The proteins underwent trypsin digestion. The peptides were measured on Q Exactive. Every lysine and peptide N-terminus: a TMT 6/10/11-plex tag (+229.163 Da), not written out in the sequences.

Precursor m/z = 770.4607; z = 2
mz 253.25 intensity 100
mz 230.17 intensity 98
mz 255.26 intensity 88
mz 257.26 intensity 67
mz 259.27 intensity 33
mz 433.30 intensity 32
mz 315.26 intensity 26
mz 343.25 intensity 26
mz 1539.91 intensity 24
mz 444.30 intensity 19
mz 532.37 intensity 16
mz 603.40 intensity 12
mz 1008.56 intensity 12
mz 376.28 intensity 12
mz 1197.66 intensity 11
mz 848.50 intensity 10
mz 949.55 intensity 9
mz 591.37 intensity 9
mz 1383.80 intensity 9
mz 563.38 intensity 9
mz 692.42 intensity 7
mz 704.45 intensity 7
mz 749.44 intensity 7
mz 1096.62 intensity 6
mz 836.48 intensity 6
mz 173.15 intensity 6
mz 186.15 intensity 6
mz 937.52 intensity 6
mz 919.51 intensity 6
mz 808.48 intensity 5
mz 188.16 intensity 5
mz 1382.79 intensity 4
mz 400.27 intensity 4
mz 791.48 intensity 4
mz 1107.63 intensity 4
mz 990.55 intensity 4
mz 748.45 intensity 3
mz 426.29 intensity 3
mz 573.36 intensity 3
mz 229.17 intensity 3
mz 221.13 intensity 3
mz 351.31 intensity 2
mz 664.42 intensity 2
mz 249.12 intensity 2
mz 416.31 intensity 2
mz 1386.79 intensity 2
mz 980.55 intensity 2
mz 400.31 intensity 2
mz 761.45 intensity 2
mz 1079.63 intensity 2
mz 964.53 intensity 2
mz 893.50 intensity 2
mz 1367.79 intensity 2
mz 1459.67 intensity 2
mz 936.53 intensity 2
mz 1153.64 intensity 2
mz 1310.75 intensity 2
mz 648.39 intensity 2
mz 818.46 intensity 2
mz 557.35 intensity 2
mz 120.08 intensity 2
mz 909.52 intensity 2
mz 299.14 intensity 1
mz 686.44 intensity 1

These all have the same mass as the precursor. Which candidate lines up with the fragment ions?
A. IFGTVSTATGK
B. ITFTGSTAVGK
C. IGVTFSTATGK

B, i.e. ITFTGSTAVGK. b and y ions with a match: 6 for A, 19 for B and 6 for C.

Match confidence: high, 99%
Matched peaks:
m/z 376.28: y1
m/z 433.30: y2
m/z 532.37: y3
m/z 603.40: y4
m/z 704.45: y5
m/z 791.48: y6
m/z 848.50: y7
m/z 949.55: y8
m/z 1096.62: y9
m/z 1197.66: y10
m/z 343.25: b1
m/z 444.30: b2
m/z 591.37: b3
m/z 692.42: b4
m/z 749.44: b5
m/z 836.48: b6
m/z 937.52: b7
m/z 1008.56: b8
m/z 1107.63: b9
m/z 686.44: y5-18
m/z 426.29: b2-18
m/z 573.36: b3-18
m/z 818.46: b6-18
m/z 919.51: b7-18
m/z 990.55: b8-18
m/z 315.26: a1
m/z 416.31: a2
m/z 563.38: a3
m/z 664.42: a4
m/z 808.48: a6
m/z 909.52: a7
m/z 1079.63: a9
m/z 761.45: prec-18^2
m/z 1539.91: prec
m/z 120.08: immonium F
m/z 230.17: cleaved tag